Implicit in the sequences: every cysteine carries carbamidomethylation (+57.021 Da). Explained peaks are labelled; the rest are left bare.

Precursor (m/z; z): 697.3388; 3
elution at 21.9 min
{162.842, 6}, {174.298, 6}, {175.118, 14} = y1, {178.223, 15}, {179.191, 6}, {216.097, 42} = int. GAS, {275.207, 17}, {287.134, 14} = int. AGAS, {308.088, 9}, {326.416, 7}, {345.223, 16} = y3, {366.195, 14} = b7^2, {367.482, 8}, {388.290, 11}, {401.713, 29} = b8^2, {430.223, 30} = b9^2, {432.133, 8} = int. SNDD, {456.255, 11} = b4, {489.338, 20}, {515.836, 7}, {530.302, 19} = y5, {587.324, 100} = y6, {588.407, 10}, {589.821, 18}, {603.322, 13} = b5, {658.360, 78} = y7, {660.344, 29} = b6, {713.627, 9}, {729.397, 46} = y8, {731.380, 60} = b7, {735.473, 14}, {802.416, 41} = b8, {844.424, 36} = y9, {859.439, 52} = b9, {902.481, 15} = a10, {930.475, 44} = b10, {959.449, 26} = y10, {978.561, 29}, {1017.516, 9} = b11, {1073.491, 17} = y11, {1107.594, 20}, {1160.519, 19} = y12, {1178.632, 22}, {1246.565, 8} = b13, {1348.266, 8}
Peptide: RAEVFGAAGASNDDAAGGQAVR (confidence 0.99)
Modifications: none
Chemical formula: C85H136N30O32
Calculated monoisotopic mass: 2088.9937 Da
Precursor neutral mass: 2088.995 Da
Residues whose order the peaks leave open: R1-V4, G18-Q19, A20-V21

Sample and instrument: Sample organism: Mycolicibacterium smegmatis. Experimental condition: material: cells; genotype: wild type (untagged); time: stationary phase (24 h); medium: Middlebrook 7H9 with 0.2% glycerol and 0.05% Tween 80; extract: anti-FLAG immunoprecipitation eluate. Proteins were subjected to digestion with trypsin. Which instrument and fragmentation? Orbitrap Fusion Lumos and HCD.